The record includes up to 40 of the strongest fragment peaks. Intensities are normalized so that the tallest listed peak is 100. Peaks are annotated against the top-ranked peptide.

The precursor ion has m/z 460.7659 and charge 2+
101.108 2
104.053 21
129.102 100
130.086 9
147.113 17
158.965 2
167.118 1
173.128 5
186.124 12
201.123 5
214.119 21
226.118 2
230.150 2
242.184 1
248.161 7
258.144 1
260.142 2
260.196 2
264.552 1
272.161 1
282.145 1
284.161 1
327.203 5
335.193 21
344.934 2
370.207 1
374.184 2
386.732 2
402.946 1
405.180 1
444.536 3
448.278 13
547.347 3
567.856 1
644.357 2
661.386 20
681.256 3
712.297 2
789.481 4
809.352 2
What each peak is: 101.108: immonium K; 104.053: immonium M; 129.102: y1-H2O; 130.086: y1-NH3; 147.113: y1; 173.128: int. IS-CO; 186.124: int. NV-CO; 201.123: int. IS; 214.119: int. NV; 230.150: y2-H2O; 248.161: y2; 260.142: b2; 327.203: int. NVI; 335.193: y3; 374.184: b3; 386.732: y7-NH3++; 448.278: y4; 547.347: y5; 644.357: y6-NH3; 661.386: y6; 789.481: y7
Suggested sequence: MKNVISTK, probability 99%
Mods: none | Formula: C39H73N11O12S | Share of listed intensity explained: 90% | Backbone bonds with an ion: 7 of 7 | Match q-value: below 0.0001 | Protein: Ketoacid-binding protein (yjgF, A0A0B7GPA7)

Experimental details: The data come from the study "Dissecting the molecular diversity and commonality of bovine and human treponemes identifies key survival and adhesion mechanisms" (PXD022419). Conditions of this sample: material: cell pellet. Protease for the digest: trypsin. Spectrometer: Q Exactive.